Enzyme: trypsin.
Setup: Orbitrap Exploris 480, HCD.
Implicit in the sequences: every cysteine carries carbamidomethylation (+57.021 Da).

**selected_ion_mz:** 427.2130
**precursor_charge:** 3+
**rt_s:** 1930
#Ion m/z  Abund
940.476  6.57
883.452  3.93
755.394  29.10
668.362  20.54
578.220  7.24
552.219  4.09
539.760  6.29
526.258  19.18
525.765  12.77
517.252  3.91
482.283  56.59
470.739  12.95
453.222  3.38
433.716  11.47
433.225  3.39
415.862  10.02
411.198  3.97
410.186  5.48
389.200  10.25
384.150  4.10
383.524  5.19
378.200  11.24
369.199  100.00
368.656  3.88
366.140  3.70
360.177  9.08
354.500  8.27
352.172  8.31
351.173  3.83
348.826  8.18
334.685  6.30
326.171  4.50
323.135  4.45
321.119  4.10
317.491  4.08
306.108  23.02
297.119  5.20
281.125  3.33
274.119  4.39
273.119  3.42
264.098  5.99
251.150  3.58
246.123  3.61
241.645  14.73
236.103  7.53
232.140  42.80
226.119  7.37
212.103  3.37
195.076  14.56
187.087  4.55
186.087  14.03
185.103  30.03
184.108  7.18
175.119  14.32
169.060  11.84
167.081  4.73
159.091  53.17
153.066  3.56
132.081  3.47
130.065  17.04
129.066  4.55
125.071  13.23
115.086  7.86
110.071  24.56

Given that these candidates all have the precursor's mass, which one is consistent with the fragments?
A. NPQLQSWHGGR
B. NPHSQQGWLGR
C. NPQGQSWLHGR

C

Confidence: very strong, 99%
Peak identities: immonium H (110.071) | immonium W (159.091) | y1 (175.119) | a2 (184.108) | y3++ (185.103) | QG internal (186.087) | b2-NH3 (195.076) | b2 (212.103) | PQ internal (226.119) | y2 (232.140) | y4++ (241.645) | SW-CO internal (246.123) | LH internal (251.150) | GQS internal (273.119) | SW internal (274.119) | b3-NH3 (323.135) | y5-NH3++ (326.171) | y5++ (334.685) | y3-NH3 (352.172) | y3 (369.199) | y6++ (378.200) | y10+++ (389.200) | PQGQ internal (411.198) | y7-H2O++ (433.225) | y7-NH3++ (433.716) | y8++ (470.739) | y4 (482.283) | y9-H2O++ (525.765) | y9-NH3++ (526.258) | y5 (668.362) | y6 (755.394) | y7 (883.452) | y8 (940.476)